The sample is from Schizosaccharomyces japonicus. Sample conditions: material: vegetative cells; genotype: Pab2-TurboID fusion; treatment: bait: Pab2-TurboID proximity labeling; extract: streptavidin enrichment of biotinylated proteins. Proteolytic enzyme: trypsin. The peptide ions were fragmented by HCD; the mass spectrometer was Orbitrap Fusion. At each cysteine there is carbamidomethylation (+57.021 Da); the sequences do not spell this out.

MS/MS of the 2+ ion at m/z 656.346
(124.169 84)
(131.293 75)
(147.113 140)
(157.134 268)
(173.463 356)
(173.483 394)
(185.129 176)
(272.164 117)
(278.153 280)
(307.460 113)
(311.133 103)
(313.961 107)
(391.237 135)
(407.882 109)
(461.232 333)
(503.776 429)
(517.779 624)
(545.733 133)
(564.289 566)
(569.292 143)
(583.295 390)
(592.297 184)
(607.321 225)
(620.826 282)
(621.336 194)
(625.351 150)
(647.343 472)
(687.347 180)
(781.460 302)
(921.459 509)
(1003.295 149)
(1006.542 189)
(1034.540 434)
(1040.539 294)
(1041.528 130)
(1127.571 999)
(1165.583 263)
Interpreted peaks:
m/z 147.113: y1+ +K
m/z 278.153: y2+ +M
m/z 391.237: y3+ +L
m/z 625.351: y5+ +PH
m/z 781.460: y6+ +R
m/z 1040.539: y9+ +SGD
m/z 1127.571: y10+ +S
m/z 564.289: y10++
m/z 620.826: y11++ +L
m/z 185.129: b2+ +AL
m/z 272.164: b3+ +S
m/z 687.347: b7+
m/z 921.459: b9+ +PH
m/z 461.232: b9++
m/z 1034.540: b10+ +L
m/z 517.779: b10++
m/z 1165.583: b11+ +M
m/z 583.295: b11++
m/z 157.134: a2+
m/z 1006.542: a10+
m/z 647.343: precursor-H2O++
Peptide: ALSSGDRPHLMK
ID confidence: 0.99
Competing matches: none close
Explained intensity: 71%
Backbone bonds with an ion: 8 of 11
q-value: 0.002
Precursor neutral mass: 1310.677 Da
Peptide ends: one end was not made by the enzyme